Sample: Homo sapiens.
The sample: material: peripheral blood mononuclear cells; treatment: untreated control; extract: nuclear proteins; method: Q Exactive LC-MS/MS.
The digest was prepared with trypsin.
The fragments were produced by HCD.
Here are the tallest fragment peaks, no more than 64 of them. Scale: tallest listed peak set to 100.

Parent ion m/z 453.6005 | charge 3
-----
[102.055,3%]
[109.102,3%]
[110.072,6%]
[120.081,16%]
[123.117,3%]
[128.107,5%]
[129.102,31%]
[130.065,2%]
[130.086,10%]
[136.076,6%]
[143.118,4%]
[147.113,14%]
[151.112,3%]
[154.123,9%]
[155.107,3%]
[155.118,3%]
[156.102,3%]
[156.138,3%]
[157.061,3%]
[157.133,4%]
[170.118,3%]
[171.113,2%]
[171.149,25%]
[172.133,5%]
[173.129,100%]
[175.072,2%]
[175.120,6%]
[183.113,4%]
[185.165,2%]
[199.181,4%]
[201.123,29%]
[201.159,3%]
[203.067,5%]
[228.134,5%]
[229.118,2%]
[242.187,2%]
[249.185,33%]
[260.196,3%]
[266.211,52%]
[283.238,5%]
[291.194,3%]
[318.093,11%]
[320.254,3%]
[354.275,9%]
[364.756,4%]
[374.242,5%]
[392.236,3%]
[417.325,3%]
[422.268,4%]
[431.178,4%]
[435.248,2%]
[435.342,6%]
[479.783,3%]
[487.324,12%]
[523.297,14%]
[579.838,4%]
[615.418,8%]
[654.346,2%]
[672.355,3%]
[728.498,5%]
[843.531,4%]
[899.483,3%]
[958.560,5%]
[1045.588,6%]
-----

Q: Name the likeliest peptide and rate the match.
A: {"SLLSN[Deamidated]DLKLNLK": "99%"}

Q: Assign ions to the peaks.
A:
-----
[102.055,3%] [?]
[109.102,3%] [?]
[110.072,6%] [?]
[120.081,16%] [?]
[123.117,3%] [?]
[128.107,5%] [?]
[129.102,31%] [y1-H2O]
[130.065,2%] [?]
[130.086,10%] [y1-NH3]
[136.076,6%] [?]
[143.118,4%] [?]
[147.113,14%] [y1]
[151.112,3%] [?]
[154.123,9%] [?]
[155.107,3%] [?]
[155.118,3%] [?]
[156.102,3%] [?]
[156.138,3%] [?]
[157.061,3%] [?]
[157.133,4%] [?]
[170.118,3%] [?]
[171.113,2%] [?]
[171.149,25%] [?]
[172.133,5%] [?]
[173.129,100%] [a2]
[175.072,2%] [SN[Deamidated]-CO internal]
[175.120,6%] [?]
[183.113,4%] [b2-H2O]
[185.165,2%] [?]
[199.181,4%] [?]
[201.123,29%] [b2]
[201.159,3%] [?]
[203.067,5%] [SN[Deamidated] internal]
[228.134,5%] [LN internal]
[229.118,2%] [DL internal]
[242.187,2%] [y2-H2O]
[249.185,33%] [?]
[260.196,3%] [y2]
[266.211,52%] [?]
[283.238,5%] [?]
[291.194,3%] [?]
[318.093,11%] [SN[Deamidated]D internal]
[320.254,3%] [?]
[354.275,9%] [?]
[364.756,4%] [y6++]
[374.242,5%] [y3]
[392.236,3%] [?]
[417.325,3%] [?]
[422.268,4%] [y7++]
[431.178,4%] [LSN[Deamidated]D internal]
[435.248,2%] [?]
[435.342,6%] [?]
[479.783,3%] [y8++]
[487.324,12%] [y4]
[523.297,14%] [y9++]
[579.838,4%] [y10++]
[615.418,8%] [y5]
[654.346,2%] [?]
[672.355,3%] [?]
[728.498,5%] [y6]
[843.531,4%] [y7]
[899.483,3%] [?]
[958.560,5%] [y8]
[1045.588,6%] [y9]
-----

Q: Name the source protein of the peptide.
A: Gamma-interferon-inducible protein 16 (IFI16, Q16666), residues 27 to 38.

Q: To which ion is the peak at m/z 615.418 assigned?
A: For m/z 615.418, the assignment is y5: the last 5 residues (KLNLK), charge 1+.